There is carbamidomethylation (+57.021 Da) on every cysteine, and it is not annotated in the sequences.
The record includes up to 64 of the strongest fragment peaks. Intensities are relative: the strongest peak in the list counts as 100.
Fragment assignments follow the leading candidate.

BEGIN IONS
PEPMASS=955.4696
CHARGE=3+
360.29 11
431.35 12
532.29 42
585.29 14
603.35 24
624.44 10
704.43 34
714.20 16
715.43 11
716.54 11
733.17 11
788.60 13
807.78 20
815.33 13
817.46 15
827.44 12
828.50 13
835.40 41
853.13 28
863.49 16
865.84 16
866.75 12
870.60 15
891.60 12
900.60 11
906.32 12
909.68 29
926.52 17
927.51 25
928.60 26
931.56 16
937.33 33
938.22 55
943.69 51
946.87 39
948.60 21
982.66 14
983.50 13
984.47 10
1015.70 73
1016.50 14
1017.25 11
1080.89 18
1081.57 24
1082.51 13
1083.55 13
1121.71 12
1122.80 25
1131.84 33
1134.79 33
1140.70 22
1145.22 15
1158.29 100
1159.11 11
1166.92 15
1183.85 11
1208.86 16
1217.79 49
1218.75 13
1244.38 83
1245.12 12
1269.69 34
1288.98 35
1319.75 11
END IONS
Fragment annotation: y3 at 360.29 | y4 at 431.35 | y5 at 532.29 | y6-18 at 585.29 | y6 at 603.35 | y7 at 704.43 | b9 at 815.33 | b17^2 or y8-18 at 817.46 | y8 at 835.40 | b18^2 at 853.13 | b19-18^2 at 900.60 | b19^2 at 909.68 | y18^2 or y9-17 at 931.56 | y9 at 948.60 | b21^2 at 1015.70 | b23-18^2 at 1122.80 | b23^2 at 1131.84 | b24-18^2 at 1158.29 | b25^2 at 1217.79 | b26-18^2 at 1244.38 | b27^2 or y26^2 at 1288.98
Peptide candidates:
1. EGTVTAANASTLNDGACALVLMTATAANR, probability 90%
Formula: C116H198N36O44S2 | Error: +2.3 ppm | Precursor neutral mass: 2863.387 Da | Order not shown by the fragments: E1-A9, S10-A18, A27-R29

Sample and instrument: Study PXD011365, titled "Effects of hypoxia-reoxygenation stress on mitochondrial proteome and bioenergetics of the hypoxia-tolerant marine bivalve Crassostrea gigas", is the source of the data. The specimen is from Magallana gigas. Conditions of this sample: material: gill mitochondria; extract: phosphoprotein-enriched mitochondrial proteins. Proteins were subjected to digestion with trypsin. Fragments were measured at unit resolution, so match them within 0.5 m/z.